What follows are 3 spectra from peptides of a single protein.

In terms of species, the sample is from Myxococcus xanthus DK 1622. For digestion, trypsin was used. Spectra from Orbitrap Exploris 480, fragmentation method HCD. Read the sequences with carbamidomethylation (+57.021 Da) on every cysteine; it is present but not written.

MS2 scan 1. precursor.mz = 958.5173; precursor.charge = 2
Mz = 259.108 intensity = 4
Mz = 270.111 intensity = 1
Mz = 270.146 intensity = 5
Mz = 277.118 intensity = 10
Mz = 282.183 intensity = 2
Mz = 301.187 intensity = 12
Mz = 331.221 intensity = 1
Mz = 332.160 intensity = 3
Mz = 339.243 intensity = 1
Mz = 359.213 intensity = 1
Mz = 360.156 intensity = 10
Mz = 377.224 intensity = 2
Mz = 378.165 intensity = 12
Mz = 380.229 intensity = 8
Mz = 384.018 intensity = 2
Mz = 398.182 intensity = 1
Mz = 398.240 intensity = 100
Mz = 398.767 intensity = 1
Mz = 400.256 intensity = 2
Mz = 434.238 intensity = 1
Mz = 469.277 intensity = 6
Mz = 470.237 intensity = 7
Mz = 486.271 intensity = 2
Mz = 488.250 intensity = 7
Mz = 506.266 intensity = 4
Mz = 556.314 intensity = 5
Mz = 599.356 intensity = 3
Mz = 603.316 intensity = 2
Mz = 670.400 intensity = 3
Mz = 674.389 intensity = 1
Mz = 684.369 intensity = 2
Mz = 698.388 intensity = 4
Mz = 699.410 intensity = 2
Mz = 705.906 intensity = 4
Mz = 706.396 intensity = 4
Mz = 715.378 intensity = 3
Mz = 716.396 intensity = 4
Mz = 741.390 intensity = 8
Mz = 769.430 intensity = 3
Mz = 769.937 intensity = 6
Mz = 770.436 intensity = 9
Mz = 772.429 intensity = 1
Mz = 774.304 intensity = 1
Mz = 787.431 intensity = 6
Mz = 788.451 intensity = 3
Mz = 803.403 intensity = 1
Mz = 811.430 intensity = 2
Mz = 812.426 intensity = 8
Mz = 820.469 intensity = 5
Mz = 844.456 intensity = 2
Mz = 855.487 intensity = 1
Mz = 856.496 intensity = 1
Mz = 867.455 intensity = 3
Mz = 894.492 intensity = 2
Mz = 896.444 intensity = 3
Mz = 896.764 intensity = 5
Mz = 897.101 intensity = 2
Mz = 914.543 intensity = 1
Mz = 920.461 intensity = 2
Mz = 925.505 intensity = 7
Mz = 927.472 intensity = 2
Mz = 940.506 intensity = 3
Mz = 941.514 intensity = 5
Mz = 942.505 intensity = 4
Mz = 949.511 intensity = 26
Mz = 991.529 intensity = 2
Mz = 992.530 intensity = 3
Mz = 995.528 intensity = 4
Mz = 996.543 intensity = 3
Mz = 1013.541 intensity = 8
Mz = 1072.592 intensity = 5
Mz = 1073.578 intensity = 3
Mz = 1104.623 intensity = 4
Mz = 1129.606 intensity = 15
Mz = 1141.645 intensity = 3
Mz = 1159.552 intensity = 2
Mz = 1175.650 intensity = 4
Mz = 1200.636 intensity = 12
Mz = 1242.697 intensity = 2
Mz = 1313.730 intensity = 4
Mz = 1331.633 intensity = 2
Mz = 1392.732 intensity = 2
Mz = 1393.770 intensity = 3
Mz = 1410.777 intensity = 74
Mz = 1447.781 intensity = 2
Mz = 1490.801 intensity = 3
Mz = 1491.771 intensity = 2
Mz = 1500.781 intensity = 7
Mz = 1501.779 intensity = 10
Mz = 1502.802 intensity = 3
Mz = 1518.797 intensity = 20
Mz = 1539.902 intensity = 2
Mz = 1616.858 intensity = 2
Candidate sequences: {"EFTKPIAGFIAGQSAPPGK": "99%"}
Ion assignments: 259.108 [b2-H2O] | 277.118 [b2] | 282.183 [internal PIA] | 301.187 [y3] | 360.156 [b3-H2O] | 378.165 [b3] | 380.229 [y4-H2O] | 398.240 [y4] | 469.277 [y5] | 486.271 [internal PIAGF] | 488.250 [b4-H2O] | 506.266 [b4] | 556.314 [y6] | 599.356 [internal PIAGFI] | 603.316 [b5] | 684.369 [y7] | 698.388 [b6-H2O] | 715.378 [b14-H2O^2] | 716.396 [b6] | 741.390 [y8] | 769.430 [b7-H2O] | 769.937 [y16^2] | 770.436 [y16^2+i] | 787.431 [b7] | 812.426 [y9] | 820.469 [y17^2] | 844.456 [b8] | 925.505 [y10] | 949.511 [parent-H2O^2] | 991.529 [b9] | 1072.592 [y11] | 1104.623 [b10] | 1129.606 [y12] | 1175.650 [b11] | 1200.636 [y13] | 1313.730 [y14] | 1393.770 [y15-NH3] | 1410.777 [y15] | 1447.781 [b14] | 1490.801 [a15] | 1500.781 [b15-H2O] | 1501.779 [b15-NH3] | 1518.797 [b15]

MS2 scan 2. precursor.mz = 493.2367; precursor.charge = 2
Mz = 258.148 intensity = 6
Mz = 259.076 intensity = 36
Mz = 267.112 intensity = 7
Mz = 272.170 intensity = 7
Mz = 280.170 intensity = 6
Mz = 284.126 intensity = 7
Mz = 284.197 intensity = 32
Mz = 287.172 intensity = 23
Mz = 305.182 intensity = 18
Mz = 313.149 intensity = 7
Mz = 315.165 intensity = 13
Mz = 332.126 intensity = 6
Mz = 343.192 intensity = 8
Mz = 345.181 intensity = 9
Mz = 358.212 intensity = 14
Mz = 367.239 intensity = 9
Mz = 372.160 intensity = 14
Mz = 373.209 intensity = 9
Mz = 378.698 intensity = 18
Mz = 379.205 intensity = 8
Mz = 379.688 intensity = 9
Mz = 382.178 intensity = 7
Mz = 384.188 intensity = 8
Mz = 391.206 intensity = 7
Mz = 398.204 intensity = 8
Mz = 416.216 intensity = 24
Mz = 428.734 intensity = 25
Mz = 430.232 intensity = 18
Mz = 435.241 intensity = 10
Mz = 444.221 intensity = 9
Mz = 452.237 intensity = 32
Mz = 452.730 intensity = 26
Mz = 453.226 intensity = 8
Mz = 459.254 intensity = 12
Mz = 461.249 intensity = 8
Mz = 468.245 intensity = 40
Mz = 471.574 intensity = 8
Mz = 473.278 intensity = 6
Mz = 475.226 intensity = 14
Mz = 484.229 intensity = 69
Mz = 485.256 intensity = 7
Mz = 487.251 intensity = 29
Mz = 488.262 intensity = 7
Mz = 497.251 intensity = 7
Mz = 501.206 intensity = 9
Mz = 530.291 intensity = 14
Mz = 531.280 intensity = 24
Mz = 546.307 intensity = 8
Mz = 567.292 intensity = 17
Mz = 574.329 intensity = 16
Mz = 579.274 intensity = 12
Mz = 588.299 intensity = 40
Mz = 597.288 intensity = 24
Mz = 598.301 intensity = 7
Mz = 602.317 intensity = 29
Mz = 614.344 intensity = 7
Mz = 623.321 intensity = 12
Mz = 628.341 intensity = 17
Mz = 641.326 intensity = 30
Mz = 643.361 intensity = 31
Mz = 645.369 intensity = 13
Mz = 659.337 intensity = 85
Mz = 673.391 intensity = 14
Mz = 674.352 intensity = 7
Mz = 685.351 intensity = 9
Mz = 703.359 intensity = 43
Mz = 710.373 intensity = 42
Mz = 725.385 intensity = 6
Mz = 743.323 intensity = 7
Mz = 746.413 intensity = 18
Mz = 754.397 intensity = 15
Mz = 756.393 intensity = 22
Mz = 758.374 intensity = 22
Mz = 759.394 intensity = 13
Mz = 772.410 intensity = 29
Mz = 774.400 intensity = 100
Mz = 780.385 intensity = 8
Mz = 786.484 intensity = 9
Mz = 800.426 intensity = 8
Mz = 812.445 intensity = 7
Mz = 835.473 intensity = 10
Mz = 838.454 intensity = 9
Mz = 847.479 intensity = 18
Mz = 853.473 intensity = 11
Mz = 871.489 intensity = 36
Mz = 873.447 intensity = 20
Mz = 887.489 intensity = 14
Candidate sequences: {"QM[Oxidation]LEYGTK": "99%"}
Ion assignments: 259.076 [b2-NH3] | 287.172 [y3-H2O] | 305.182 [y3] | 372.160 [b3-NH3] | 468.245 [y4] | 484.229 [parent-H2O^2] | 501.206 [b4-NH3] | 579.274 [y5-H2O] | 597.288 [y5] | 710.373 [y6]

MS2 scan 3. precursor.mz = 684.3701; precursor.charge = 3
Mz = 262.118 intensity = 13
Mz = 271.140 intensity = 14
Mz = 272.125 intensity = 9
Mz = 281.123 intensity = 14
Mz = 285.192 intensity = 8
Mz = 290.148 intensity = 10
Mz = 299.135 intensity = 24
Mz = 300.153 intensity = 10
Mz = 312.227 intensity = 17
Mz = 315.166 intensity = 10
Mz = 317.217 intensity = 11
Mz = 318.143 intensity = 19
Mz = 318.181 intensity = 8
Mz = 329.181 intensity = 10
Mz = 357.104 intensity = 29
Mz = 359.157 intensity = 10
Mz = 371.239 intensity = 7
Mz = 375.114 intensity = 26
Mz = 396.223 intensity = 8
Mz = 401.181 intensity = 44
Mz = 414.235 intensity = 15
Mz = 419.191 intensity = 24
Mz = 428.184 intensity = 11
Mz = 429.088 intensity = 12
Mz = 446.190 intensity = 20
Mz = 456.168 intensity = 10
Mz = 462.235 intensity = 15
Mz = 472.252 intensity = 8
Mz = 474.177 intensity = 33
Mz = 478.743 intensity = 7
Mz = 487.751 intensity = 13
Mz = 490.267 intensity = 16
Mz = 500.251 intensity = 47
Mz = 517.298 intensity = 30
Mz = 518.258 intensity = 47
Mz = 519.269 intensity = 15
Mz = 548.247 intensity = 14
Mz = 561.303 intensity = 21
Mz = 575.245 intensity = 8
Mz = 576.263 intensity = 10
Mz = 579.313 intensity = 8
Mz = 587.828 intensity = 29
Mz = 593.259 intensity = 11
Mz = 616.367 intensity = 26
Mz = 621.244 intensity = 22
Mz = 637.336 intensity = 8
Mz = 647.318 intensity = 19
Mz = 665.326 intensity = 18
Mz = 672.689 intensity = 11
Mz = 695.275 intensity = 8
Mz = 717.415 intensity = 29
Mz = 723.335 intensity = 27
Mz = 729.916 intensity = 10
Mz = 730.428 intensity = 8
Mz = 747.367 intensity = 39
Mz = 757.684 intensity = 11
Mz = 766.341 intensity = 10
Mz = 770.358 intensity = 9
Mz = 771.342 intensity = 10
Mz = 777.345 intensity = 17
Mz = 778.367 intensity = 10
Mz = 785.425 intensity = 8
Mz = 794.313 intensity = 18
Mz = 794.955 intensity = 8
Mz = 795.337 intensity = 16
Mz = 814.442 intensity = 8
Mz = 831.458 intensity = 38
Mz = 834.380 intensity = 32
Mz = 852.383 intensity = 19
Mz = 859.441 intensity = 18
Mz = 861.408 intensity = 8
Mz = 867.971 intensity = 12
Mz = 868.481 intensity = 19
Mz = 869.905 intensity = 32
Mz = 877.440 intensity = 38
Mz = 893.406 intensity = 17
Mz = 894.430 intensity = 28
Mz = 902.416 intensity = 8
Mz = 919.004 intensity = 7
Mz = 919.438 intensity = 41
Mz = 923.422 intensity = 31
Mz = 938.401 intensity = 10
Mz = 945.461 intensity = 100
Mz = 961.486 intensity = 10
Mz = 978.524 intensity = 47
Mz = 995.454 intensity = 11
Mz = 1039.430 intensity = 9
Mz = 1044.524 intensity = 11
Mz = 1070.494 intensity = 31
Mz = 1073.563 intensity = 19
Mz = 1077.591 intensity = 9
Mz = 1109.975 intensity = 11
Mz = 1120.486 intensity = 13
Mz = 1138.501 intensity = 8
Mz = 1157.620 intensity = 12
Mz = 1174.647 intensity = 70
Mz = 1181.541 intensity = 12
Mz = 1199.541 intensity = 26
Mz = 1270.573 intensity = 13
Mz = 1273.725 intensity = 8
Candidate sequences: {"GGTTFEGKVPVFNTVAEAVK": "90%"}
Ion assignments: 272.125 [internal AEA] | 285.192 [internal GKV] | 299.135 [b4-H2O] | 315.166 [internal EGK] | 317.217 [y3] | 414.235 [internal EGKV] | 478.743 [b10-H2O^2] | 487.751 [b10^2] | 517.298 [y5] | 575.245 [b6-H2O] | 579.313 [y11-NH3^2] | 587.828 [y11^2] | 593.259 [b6] | 616.367 [y6] | 717.415 [y7] | 729.916 [y14^2] | 778.367 [b8] | 831.458 [y8] | 867.971 [y16^2] | 877.440 [b9] | 978.524 [y9] | 1073.563 [b11] | 1077.591 [y10] | 1157.620 [y11-NH3] | 1174.647 [y11] | 1273.725 [y12]
Probably co-isolated: VAEFAEFNWEK, charge 2, m/z 685.32; its peaks: 300.153 [b3] | 462.235 [y3] | 518.258 [b5] | 852.383 [y6] | 923.422 [y7] | 1070.494 [y8] | 1199.541 [y9] | 1270.573 [y10]

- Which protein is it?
  Succinate--CoA ligase [ADP-forming] subunit alpha (sucD, Q1D6I8).

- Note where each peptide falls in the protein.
  QMLEYGTK (27-34), GGTTFEGKVPVFNTVAEAVK (44-63), EFTKPIAGFIAGQSAPPGK (228-246).

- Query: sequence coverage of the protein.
  The peptides include 47 of the 299 residues of the protein (16%).